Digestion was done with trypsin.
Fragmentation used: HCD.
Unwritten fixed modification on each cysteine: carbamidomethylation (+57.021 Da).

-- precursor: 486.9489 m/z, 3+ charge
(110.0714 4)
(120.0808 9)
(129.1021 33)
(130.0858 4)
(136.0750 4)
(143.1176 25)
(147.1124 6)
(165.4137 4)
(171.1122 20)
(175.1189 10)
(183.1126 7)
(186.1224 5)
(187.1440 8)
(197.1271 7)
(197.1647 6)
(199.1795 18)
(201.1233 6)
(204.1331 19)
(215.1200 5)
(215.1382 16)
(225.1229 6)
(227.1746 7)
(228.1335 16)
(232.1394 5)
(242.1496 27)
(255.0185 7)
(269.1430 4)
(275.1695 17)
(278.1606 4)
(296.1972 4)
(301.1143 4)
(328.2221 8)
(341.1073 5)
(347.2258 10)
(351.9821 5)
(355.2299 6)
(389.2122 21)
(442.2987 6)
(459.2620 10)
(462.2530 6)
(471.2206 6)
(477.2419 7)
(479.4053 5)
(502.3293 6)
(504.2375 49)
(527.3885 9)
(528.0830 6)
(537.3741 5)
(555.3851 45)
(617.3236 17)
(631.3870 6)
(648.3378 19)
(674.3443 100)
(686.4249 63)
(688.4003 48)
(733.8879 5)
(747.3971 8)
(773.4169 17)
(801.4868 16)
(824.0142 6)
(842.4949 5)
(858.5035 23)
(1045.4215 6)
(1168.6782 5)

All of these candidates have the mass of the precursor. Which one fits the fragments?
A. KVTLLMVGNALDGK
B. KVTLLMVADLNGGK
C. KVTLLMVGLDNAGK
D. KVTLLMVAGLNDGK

Selected: C, KVTLLMVGLDNAGK. The number of matched b and y ions is 8 for A, 7 for B, 11 for C and 7 for D.

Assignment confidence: near certain, 99%
Peaks accounted for:
- y1-H2O, 129.10
- y1-NH3, 130.09
- int. GL-CO, 143.12
- y1, 147.11
- int. GL, 171.11
- int. VT-H2O, 183.11
- y2-H2O, 186.12
- int. TL-CO, 187.14
- int. TL-H2O, 197.13
- int. LL-CO, 199.18
- int. VT, 201.12
- y2, 204.13
- int. TL, 215.14
- int. LL, 227.17
- y3, 275.17
- int. DNA, 301.11
- int. TLL, 328.22
- y4, 389.21
- b4, 442.30
- int. TLLM, 459.26
- y5, 504.24
- a5, 527.39
- b5-H2O, 537.37
- b5, 555.39
- y6, 617.32
- y7, 674.34
- b6, 686.42
- y8, 773.42